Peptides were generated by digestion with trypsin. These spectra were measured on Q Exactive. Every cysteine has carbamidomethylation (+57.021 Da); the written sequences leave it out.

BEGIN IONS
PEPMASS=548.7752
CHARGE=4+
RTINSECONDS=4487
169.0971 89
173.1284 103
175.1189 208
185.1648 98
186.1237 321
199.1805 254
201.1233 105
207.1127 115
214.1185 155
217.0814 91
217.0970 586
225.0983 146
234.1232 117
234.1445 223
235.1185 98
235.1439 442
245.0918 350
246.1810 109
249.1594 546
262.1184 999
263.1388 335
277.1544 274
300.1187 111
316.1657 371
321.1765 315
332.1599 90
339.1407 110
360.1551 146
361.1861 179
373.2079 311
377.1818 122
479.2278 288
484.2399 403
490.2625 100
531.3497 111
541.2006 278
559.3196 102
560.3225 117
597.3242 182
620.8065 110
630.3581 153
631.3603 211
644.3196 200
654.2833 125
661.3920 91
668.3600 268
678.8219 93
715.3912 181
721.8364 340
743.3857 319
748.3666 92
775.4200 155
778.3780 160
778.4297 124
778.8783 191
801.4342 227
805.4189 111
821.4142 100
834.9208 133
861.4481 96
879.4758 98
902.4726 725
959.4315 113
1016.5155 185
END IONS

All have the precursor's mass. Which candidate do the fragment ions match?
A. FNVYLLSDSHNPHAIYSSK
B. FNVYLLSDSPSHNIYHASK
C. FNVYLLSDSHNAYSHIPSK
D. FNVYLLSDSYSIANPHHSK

Result: A, FNVYLLSDSHNPHAIYSSK. Matched ions (b and y): 15 for A, 8 for B, 11 for C and 8 for D.

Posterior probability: 99%
Ions assigned: 234.1232: a2, 234.1445: y2, 245.0918: b2-NH3, 262.1184: b2, 321.1765: y3, 339.1407: SHN internal, 361.1861: b3, 377.1818: NVY internal, 484.2399: y4, 490.2625: NVYL internal, 597.3242: y5, 620.8065: y11++, 644.3196: y17+++, 668.3600: y6, 721.8364: y13++, 778.3780: y14++, 778.8783: y14++ M+1, 805.4189: y7, 834.9208: y15++, 902.4726: y8, 1016.5155: y9